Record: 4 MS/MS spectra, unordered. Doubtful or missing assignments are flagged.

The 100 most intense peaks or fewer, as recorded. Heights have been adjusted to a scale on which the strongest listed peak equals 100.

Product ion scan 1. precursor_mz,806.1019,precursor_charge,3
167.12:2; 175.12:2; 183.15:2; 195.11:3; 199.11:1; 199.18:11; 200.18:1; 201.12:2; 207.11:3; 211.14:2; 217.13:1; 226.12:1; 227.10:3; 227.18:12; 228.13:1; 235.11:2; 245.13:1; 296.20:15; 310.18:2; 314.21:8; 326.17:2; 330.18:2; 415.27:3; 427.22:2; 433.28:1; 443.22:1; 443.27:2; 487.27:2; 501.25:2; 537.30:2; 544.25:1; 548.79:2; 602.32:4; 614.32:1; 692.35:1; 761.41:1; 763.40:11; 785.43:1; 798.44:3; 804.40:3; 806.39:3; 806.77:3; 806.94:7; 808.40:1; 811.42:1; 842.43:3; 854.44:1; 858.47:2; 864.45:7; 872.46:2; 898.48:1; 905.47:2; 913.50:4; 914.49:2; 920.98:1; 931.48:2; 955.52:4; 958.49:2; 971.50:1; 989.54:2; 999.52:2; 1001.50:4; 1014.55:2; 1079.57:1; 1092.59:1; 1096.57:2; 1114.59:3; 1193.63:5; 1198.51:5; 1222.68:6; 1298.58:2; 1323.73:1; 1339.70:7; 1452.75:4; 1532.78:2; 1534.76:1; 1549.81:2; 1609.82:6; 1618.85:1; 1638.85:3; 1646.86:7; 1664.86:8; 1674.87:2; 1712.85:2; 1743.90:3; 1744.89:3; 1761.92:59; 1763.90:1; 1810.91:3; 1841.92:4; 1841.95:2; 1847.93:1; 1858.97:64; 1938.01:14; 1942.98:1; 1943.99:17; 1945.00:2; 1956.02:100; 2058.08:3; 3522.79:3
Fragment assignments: 310.18 -> y(2) +YK | 537.30 -> y(4) +NL | 763.40 -> y(6) +PE | 864.45 -> y(7) +T | 1001.50 -> y(8) +H | 501.25 -> y(8)++ | 1114.59 -> y(9) +L | 1664.86 -> y(15) | 1761.92 -> y(16) +P | 1858.97 -> y(17) +P | 1956.02 -> y(18) +P | 227.18 -> b(2) +IL | 314.21 -> b(3) +S | 548.79 -> y(9)-H2O++ | 1549.81 -> y(14)-H2O | 1646.86 -> y(15)-H2O | 1743.90 -> y(16)-H2O | 872.46 -> y(16)-H2O++ | 1841.95 -> y(17)-NH3 | 920.98 -> y(17)-H2O++ | 1938.01 -> y(18)-H2O | 296.20 -> b(3)-H2O | 443.27 -> b(4)-H2O | 199.18 -> a(2) | 167.12 -> internal PP-CO | 195.11 -> internal PP | 199.11 -> internal TP | 201.12 -> internal LS | 207.11 -> internal SF-CO | 217.13 -> internal FP-CO | 227.10 -> internal PE | 228.13 -> internal NL | 235.11 -> internal SF | 245.13 -> internal FP | 200.18 -> a(2) M+1 | 1744.89 -> y(16)-H2O M+1
Ranked matches:
1. ILSFPPPPSN[-17.0265]GLVLHTPENLYK	70%
Neutral mass: 2415.284 Da

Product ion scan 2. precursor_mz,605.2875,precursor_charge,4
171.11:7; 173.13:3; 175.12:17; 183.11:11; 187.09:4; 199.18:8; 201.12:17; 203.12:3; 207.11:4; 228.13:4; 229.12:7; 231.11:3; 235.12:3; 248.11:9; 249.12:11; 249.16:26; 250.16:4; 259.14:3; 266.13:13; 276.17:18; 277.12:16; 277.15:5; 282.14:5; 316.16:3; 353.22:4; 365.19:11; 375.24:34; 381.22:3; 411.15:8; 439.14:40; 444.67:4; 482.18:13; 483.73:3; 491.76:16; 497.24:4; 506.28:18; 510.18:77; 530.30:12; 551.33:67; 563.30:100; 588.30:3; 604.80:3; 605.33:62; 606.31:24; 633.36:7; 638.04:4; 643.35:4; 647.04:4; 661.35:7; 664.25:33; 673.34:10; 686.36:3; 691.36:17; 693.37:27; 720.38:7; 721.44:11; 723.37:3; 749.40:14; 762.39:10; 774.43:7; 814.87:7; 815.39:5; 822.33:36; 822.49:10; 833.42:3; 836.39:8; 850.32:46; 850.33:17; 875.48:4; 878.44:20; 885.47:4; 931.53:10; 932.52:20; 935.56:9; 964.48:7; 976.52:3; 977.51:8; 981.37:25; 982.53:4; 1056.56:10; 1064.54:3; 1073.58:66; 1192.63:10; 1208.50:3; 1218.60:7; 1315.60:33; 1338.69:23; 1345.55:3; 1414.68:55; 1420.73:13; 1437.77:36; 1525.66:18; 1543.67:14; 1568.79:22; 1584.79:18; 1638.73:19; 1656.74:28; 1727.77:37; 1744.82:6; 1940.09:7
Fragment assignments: 175.12 -> y(1) +R | 276.17 -> y(2) +T | 375.24 -> y(3) +V | 506.28 -> y(4) +M | 563.30 -> y(5) +G | 691.36 -> y(6) +Q | 762.39 -> y(7) +A | 875.48 -> y(8) +L | 976.52 -> y(9) +T | 1073.58 -> y(10) +P | 1338.69 -> y(13) +GAH | 1437.77 -> y(14) +V | 1568.79 -> y(15) +M | 439.14 -> b(4) | 510.18 -> b(5) +A | 664.25 -> b(7) +PG | 850.33 -> b(8) +W | 981.37 -> b(9) +M | 1208.50 -> b(12) +VGA | 1345.55 -> b(13) +H | 1543.67 -> b(15) +PT | 1656.74 -> b(16) +L | 1727.77 -> b(17) +A | 259.14 -> y(2)-NH3 | 673.34 -> y(6)-H2O | 1056.56 -> y(10)-NH3 | 1192.63 -> y(11)-H2O | 1420.73 -> y(14)-NH3 | 482.18 -> b(9)-H2O++ | 1525.66 -> b(15)-H2O | 1638.73 -> b(16)-H2O | 411.15 -> a(4) | 822.33 -> a(8) | 173.13 -> internal VT-CO | 183.11 -> internal VT-H2O | 201.12 -> internal VT | 228.13 -> internal VGA | 235.12 -> internal HP | 266.13 -> internal GAH | 365.19 -> internal VGAH
Ranked matches:
1. C[+39.9949]GTHAPGWMVGAHPTLAQGMVTR	70%
Neutral mass: 2417.121 Da

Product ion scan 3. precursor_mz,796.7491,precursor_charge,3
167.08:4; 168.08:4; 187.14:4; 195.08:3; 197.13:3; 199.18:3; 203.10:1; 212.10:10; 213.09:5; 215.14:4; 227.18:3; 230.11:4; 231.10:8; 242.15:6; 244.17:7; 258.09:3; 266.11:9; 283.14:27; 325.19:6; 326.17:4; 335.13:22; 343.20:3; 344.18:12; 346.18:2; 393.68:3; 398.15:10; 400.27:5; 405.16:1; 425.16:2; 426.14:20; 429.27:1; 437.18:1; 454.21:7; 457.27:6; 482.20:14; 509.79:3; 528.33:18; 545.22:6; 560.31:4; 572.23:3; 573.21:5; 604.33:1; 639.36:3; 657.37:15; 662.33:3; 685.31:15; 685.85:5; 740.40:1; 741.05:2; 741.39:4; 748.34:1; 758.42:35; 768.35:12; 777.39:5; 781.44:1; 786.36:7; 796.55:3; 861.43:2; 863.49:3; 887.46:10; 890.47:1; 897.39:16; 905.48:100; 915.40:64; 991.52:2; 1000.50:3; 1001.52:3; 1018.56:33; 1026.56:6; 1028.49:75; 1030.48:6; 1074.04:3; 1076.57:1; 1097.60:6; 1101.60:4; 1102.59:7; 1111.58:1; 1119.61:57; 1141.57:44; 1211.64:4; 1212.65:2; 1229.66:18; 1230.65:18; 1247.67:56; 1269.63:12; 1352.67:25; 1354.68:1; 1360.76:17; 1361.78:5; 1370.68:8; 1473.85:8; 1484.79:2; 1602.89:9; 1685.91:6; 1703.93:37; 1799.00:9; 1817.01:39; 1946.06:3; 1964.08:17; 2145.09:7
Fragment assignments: none made
Ranked matches: no confident match
Neutral mass: 2387.225 Da

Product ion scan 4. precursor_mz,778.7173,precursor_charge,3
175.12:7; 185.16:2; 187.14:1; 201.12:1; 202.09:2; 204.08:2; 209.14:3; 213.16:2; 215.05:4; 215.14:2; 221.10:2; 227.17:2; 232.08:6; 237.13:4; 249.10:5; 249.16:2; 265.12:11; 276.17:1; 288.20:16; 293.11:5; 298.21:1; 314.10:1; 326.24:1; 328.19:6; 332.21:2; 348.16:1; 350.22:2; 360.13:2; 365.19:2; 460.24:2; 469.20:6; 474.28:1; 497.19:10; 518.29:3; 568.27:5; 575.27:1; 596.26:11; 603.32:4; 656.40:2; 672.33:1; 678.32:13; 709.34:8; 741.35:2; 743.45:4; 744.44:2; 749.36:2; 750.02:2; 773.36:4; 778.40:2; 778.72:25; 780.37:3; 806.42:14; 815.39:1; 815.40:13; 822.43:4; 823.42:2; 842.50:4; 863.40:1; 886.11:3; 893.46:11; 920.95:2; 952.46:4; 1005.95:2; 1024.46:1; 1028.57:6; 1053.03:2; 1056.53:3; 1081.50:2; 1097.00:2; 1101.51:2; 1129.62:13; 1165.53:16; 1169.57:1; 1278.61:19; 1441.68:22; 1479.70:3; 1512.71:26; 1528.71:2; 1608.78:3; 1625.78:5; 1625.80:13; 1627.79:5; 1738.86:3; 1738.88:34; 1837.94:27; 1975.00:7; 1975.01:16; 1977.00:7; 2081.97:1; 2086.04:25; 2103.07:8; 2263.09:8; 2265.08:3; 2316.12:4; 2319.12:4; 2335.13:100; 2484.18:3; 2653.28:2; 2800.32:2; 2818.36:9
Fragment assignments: 175.12 -> y(1) +R | 288.20 -> y(2) +L | 518.29 -> y(4) +TE | 678.32 -> y(5) +C[+57.0215] | 806.42 -> y(6) +K | 1165.53 -> y(9) +N[-17.0265]FD | 1278.61 -> y(10) +L | 1441.68 -> y(11) +Y | 1512.71 -> y(12) +A | 1625.80 -> y(13) +L | 1738.88 -> y(14) +I | 1837.94 -> y(15) +V | 1975.01 -> y(16) +H | 2103.07 -> y(17) +Q | 2263.09 -> y(18) +C[+57.0215] | 232.08 -> b(2) +AC[+57.0215] | 360.13 -> b(3) +Q | 497.19 -> b(4) +H | 249.10 -> b(4)++ | 596.26 -> b(5) +V | 709.34 -> b(6) +I | 822.43 -> b(7) +L | 893.46 -> b(8) +A | 1056.53 -> b(9) +Y | 1528.71 -> b(13) | 1608.78 -> y(13)-NH3 | 2086.04 -> y(17)-NH3 | 204.08 -> a(2) | 469.20 -> a(4) | 568.27 -> a(5) | 185.16 -> internal VI-CO | 209.14 -> internal HV-CO | 213.16 -> internal VI | 227.17 -> internal IL | 237.13 -> internal HV | 298.21 -> internal ILA | 326.24 -> internal VIL | 350.22 -> internal HVI | 365.19 -> internal QHV
Ranked matches:
1. AC[+57.0215]QHVILAYLN[-17.0265]FDKC[+57.0215]TELR	70%
Neutral mass: 2333.130 Da

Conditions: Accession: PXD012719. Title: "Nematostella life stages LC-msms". The sample was obtained from Nematostella vectensis. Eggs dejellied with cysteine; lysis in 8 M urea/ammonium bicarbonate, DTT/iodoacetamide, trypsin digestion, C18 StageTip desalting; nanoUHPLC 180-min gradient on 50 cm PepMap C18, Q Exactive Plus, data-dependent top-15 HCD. Digested with trypsin. Where isotope peaks gave a fragment's charge, it was converted to its singly charged m/z.